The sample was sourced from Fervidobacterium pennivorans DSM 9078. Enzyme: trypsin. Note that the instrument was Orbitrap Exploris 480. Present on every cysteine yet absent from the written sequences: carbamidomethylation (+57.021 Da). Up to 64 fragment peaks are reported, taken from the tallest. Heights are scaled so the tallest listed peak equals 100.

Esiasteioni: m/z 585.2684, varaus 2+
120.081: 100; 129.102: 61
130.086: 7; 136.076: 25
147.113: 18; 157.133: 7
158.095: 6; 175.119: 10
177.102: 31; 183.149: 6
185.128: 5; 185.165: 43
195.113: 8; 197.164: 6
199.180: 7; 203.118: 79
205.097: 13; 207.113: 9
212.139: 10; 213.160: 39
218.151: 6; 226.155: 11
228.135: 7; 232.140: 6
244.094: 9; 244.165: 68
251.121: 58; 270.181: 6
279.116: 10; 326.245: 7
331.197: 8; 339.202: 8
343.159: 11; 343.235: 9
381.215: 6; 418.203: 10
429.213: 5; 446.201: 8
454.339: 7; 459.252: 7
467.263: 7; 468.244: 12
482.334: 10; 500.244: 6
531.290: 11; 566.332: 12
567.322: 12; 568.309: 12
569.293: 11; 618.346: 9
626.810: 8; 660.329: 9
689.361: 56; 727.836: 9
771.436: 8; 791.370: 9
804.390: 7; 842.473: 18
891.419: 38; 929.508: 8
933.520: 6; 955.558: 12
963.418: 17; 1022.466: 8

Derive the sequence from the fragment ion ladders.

Converting the precursor at m/z 585.2684 (2+) to neutral mass gives 1168.522 Da.

y ladder as read from the C-terminus, with water plus a proton (19.018) as the base:
y1 147.113: +128.095 = K
y2 244.165: +97.052 = P
y3 331.197: +87.032 = S
y 689.361: +358.164 = unidentified residues
y 804.390: +115.029 = D
y 891.419: +87.029 = S
y 1022.466: +131.047 = M
Mass difference, last y ion to MH+: 147.06 = F

Combined: FMSD[358.164]SPK. These steps give only the mass of each gap.

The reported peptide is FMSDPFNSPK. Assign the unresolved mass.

- PFN: calculated 358.164, observed 358.164
Its calculated mass is 1168.522 Da, and the precursor gives 1168.522.

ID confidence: 0.99
Ions assigned: imm F at 120.08, y1-H2O at 129.10, y1-NH3 at 130.09, y1 at 147.11, y2-H2O at 226.16, y2 at 244.17, a2 at 251.12, b2 at 279.12, y3 at 331.20, int PFNS at 446.20, y6 at 689.36, y7 at 804.39, y8 at 891.42, y9 at 1022.47
Probably mixed in: VLIANSNLVPK (2+, m/z 584.36): b2 at 213.16, b3 at 326.25, y3 at 343.24, y7 at 771.44, y8 at 842.47, y9 at 955.56